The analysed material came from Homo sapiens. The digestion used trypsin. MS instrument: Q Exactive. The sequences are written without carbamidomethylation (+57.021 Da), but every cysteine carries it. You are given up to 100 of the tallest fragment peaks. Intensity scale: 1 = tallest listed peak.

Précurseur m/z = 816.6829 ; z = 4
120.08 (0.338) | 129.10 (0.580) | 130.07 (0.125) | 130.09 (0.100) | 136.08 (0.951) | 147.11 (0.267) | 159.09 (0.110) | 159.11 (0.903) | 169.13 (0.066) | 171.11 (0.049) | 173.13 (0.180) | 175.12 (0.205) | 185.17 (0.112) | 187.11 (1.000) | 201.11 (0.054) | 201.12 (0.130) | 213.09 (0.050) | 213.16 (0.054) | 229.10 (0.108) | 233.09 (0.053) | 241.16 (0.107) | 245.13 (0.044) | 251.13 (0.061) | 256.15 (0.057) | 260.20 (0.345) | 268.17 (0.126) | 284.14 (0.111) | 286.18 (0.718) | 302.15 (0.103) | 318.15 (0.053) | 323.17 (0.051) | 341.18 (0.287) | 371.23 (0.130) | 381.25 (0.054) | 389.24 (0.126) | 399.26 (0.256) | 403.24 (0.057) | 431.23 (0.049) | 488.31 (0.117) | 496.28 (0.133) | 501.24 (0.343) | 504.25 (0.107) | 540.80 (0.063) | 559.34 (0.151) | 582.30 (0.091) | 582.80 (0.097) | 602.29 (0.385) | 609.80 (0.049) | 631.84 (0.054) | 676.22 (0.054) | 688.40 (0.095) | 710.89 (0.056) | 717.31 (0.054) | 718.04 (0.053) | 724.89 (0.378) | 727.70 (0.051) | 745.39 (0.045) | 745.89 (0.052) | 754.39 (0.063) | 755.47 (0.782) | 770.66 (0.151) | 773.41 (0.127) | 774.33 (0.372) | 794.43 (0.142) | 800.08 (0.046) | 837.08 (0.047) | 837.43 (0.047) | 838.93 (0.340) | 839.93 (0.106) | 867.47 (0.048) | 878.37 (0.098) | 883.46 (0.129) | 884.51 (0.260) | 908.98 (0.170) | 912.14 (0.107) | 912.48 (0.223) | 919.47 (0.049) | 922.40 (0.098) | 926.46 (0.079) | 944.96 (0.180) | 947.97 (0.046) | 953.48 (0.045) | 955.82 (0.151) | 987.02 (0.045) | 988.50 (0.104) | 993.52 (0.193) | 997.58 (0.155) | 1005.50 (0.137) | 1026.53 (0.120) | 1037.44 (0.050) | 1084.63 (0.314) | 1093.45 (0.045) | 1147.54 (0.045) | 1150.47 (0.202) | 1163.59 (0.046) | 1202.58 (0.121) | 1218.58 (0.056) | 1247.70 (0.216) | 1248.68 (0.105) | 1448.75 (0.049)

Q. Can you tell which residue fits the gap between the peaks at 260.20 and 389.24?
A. The spacing of 129.04 matches glutamate (E), whose residue mass is 129.04.

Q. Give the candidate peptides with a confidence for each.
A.
- SVVLMSHLGRPDGVPMPDKYSLEPVAVELK, 0.99

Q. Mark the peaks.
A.
147.11  y1
260.20  y2
389.24  y3
488.31  y4
559.34  y5
755.47  y7
884.51  y8
997.58  y9
1084.63  y10
1247.70  y11
688.40  y12²⁺
794.43  y14²⁺
837.43  y23³⁺
912.14  y25³⁺
955.82  y26³⁺
993.52  y27³⁺
1026.53  y28³⁺
187.11  b2
286.18  b3
399.26  b4
754.39  b7
867.47  b8
540.80  b10²⁺
1448.75  b14
724.89  b14²⁺
773.41  b15²⁺
838.93  b16²⁺
944.96  b18²⁺
837.08  b23³⁺
129.10  y1-H2O
130.09  y1-NH3
371.23  y3-H2O
268.17  b3-H2O
381.25  b4-H2O
159.11  a2
171.11  internal LG
173.13  internal SL-CO
185.17  internal VL-CO
201.11  internal PM-CO
201.12  internal SL
213.09  internal PD
213.16  internal VL
229.10  internal PM
245.13  internal LM
341.18  internal PDK
431.23  internal VLMS
496.28  internal PVAVE
136.08  immonium Y
912.48  y25³⁺ isotope